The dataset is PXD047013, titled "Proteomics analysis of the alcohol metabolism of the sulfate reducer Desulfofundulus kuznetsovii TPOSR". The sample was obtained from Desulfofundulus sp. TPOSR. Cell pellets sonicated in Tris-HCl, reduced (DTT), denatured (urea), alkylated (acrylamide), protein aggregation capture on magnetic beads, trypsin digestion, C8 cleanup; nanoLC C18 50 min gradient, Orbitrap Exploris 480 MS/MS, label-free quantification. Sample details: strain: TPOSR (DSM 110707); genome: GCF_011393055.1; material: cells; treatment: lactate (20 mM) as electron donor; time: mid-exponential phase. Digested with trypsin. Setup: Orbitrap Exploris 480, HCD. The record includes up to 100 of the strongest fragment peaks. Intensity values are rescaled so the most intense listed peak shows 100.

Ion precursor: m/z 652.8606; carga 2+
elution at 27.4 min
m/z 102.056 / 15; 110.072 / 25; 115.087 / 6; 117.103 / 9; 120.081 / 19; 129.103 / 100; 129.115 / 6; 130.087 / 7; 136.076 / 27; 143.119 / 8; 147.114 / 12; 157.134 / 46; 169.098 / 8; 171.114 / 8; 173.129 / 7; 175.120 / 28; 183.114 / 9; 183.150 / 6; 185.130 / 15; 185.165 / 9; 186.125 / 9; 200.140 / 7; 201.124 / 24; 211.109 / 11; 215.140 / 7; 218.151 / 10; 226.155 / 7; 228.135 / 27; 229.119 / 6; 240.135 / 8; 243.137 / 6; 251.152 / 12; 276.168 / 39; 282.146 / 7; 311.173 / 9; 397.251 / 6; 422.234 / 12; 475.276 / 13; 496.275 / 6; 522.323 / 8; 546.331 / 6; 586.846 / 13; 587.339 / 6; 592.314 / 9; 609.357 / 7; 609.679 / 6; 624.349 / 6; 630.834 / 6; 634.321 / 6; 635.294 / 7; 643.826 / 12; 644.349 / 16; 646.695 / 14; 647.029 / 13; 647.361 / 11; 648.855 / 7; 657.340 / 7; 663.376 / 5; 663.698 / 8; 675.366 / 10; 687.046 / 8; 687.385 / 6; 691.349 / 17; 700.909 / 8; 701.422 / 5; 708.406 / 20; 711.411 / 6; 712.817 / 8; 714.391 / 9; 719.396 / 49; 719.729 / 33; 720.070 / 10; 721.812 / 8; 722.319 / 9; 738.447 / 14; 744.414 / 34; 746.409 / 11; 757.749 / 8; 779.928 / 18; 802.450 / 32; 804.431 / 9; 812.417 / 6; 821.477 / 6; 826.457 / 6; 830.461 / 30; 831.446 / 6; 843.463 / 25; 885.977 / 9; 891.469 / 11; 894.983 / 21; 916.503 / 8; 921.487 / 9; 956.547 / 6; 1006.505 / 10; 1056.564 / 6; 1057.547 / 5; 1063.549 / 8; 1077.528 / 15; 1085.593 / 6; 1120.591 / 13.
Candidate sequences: {"ALGGGFPIGAM(ox)VAK": "90%"}
Mods: oxidation on M11
Formula: C59H97N15O16S
Calculated monoisotopic mass: 1303.6958 Da
Explained intensity: 24%
Measured neutral mass: 1303.707 Da
Order taken from the database: A1-L2, G3-F6, P7-I8, G9-V12
Annotation:
129.103,y1-H2O
157.134,a2
802.450,y8
201.124,y2-NH3
120.081,Imm-F
644.349,parent-NH3 2+
185.130,b2
1120.591,y12
147.114,y1
218.151,y2
592.314,y6
130.087,y1-NH3
200.140,y2-H2O